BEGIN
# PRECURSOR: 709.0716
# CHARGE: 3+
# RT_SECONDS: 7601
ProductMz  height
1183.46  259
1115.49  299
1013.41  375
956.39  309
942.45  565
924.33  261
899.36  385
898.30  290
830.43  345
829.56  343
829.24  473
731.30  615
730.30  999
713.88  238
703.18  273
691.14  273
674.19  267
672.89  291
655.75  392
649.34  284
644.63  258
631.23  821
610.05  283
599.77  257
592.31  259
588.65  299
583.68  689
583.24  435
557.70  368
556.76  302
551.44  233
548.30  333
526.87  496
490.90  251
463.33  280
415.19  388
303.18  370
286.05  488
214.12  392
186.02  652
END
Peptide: NVLKEGEQITALVVNVDRK
Confidence: almost certain
Mods: none
Error: +1.3 ppm
Intensity explained: 56%
Source protein: 30S ribosomal protein S1 (rpsA, Q0KDH6)
Neutral mass: 2124.193 Da
Order not fixed by the main ion series: N1-V2, L3-Q8, I9-T10, N15-D17, R18-K19
Explained peaks: y2 303.18 | y5 631.23 | y6 730.30 | y7 829.24 | y7++ 415.19 | y8 942.45 | y9 1013.41 | y17++ 956.39 | b2 214.12 | b8 898.30 | b10++ 556.76 | b11 1183.46 | b11++ 592.31 | b12++ 649.34 | y8-H2O 924.33 | b11-H2O++ 583.24 | a2 186.02 | y10++ or y15+++ 557.70 | parent-H2O+++ 703.18 | y6 M+1 731.30

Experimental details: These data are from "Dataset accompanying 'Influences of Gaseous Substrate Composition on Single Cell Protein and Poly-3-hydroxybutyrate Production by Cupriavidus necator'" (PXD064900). The biological source of the sample is Cupriavidus necator H16. Sample conditions: strain: H16 (ATCC 17699); material: cell pellet; medium: defined minimal medium DSM 55 modified. The digestion used trypsin. The instrument used was Orbitrap Fusion Lumos. Fragment m/z values are accurate only to about 0.5.